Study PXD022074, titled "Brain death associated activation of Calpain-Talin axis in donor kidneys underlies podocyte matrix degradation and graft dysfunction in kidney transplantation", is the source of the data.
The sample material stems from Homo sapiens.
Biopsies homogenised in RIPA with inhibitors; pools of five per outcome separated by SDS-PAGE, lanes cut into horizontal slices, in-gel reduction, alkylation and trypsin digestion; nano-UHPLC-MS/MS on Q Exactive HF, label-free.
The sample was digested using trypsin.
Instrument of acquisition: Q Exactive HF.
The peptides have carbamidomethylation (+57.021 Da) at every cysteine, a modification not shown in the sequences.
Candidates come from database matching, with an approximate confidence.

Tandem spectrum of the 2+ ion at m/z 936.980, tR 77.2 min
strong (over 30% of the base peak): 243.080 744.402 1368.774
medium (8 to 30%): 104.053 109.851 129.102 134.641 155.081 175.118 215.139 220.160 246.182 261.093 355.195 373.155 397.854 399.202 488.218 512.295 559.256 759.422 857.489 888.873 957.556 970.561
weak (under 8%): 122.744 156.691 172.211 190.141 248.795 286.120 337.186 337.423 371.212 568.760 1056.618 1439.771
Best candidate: (+26.02)-M(+15.99)SINAEEVVVGDLVEVK
Estimated probability: 0.40
Could also be: none
Observed mass: 1871.945 Da
Annotation:
104.05	imm(M)
129.10	y1-H2O
243.08	b2-H2O
246.18	y2
261.09	b2
488.22	b4
559.26	b5
759.42	y7
957.56	y9
1056.62	y10